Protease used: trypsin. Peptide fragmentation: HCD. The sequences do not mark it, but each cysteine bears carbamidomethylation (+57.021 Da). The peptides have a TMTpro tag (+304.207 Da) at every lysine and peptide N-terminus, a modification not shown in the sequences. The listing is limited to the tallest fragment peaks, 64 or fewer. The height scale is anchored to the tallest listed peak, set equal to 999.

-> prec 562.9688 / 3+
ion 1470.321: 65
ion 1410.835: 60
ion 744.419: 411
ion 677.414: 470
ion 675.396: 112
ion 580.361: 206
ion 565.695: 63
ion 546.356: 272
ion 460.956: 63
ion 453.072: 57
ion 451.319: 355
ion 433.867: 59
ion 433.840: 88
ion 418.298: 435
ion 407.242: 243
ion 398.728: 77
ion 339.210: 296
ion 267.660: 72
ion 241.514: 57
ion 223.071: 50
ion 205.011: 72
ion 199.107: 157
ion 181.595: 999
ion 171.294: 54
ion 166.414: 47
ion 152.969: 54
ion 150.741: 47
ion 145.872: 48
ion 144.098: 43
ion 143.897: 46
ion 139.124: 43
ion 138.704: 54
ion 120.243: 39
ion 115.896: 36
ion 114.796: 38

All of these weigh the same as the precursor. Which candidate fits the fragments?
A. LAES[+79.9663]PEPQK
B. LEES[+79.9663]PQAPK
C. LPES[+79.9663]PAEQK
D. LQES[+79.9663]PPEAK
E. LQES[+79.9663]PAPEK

E, namely LQES[+79.9663]PAPEK. b and y ion matches: 2 for A, 2 for B, 2 for C, 4 for D and 7 for E.

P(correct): 99%
Peaks accounted for:
* 339.210 = y3^2
* 418.298 = b1
* 451.319 = y1
* 546.356 = b2
* 580.361 = y2
* 675.396 = b3
* 677.414 = y3
* 744.419 = b4-H3PO4